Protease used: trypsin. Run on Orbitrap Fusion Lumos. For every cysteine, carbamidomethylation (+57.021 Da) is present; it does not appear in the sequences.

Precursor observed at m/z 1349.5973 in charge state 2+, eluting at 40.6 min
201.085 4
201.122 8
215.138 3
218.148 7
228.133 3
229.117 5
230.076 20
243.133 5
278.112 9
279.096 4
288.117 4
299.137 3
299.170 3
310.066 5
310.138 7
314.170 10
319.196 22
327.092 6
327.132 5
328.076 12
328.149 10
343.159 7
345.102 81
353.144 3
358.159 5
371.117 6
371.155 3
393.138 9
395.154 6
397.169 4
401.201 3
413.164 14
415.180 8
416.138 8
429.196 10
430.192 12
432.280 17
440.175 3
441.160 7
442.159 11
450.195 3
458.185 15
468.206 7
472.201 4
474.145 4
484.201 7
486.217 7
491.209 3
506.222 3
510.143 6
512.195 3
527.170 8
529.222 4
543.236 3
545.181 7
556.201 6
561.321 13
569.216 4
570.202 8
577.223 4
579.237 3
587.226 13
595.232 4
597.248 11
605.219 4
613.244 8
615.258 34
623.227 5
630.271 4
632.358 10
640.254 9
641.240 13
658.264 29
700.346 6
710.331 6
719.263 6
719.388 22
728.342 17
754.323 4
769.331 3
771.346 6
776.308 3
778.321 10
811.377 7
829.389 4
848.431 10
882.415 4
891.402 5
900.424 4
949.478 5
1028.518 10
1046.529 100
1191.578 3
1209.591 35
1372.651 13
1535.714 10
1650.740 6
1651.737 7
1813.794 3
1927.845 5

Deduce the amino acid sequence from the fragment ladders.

The precursor appears at m/z 1349.5973 with charge 2+; its neutral mass is 2697.180 Da.

y series, C-terminal end first, starting from the mass of water plus a proton (19.018):
y2 218.148: +199.130 = a gap consistent with A + K
y3 319.196: +101.048 = T
y4 432.280: +113.084 = L/I
y5 561.321: +129.041 = E
y6 632.358: +71.037 = A
y7 719.388: +87.030 = S
y8 848.431: +129.043 = E
y9 949.478: +101.047 = T
y10 1046.529: +97.051 = P
y11 1209.591: +163.062 = Y
y12 1372.651: +163.060 = Y
y13 1535.714: +163.063 = Y
y14 1650.740: +115.026 = D
y15 1813.794: +163.054 = Y
y16 1927.845: +114.051 = N
Delta mass, final y ion to intact peptide (MH+): 770.34 = an unassigned stretch

We read the b series from the N-terminus, starting from a proton (1.007):
b2 230.076: +229.069 = a gap consistent with D + N
b3 345.102: +115.026 = D
b4 458.185: +113.083 = L/I
b5 587.226: +129.041 = E
b6 658.264: +71.038 = A
b7 771.346: +113.082 = L/I

These steps get as far as {229.069}DLEALNYDYYYPTESAELT{199.130}, leaving the gaps open. L is written for L/I.

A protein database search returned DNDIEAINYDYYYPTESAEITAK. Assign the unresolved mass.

Gap 229.069 -> DN (229.070)
Gap 199.130 -> AK (199.132)
Whole peptide: calculated 2697.197 Da, measured 2697.180.

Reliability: high
Peak annotations:
mz,ion
218.148,y2 +AK
319.196,y3 +T
432.280,y4 +I
561.321,y5 +E
632.358,y6 +A
719.388,y7 +S
848.431,y8 +E
949.478,y9 +T
1046.529,y10 +P
1209.591,y11 +Y
1372.651,y12 +Y
1535.714,y13 +Y
1650.740,y14 +D
1813.794,y15 +Y
1927.845,y16 +N
230.076,b2 +DN
345.102,b3 +D
458.185,b4 +I
587.226,b5 +E
658.264,b6 +A
771.346,b7 +I
201.122,y2-NH3
1028.518,y10-H2O
1191.578,y11-H2O
327.092,b3-H2O
328.076,b3-NH3
440.175,b4-H2O
441.160,b4-NH3
569.216,b5-H2O
570.202,b5-NH3
640.254,b6-H2O
641.240,b6-NH3
754.323,b7-NH3
430.192,a4
630.271,a6
201.085,internal-EA
215.138,internal-IT
228.133,internal-IN
229.117,internal-DI
243.133,internal-IE
278.112,internal-NY
279.096,internal-YD
288.117,internal-ESA
299.137,internal-YY-CO
299.170,internal-AIN
310.138,internal-PTE-H2O
314.170,internal-IEA
327.132,internal-YY
328.149,internal-PTE
343.159,internal-NDI
358.159,internal-DIE
393.138,internal-NYD
401.201,internal-SAEI
415.180,internal-PTES
429.196,internal-DIEA
442.159,internal-YDY
472.201,internal-NDIE
486.217,internal-PTESA
491.209,internal-YPTE
506.222,internal-INYD
556.201,internal-NYDY
605.219,internal-YDYY
615.258,internal-PTESAE
1651.737,y14 isotope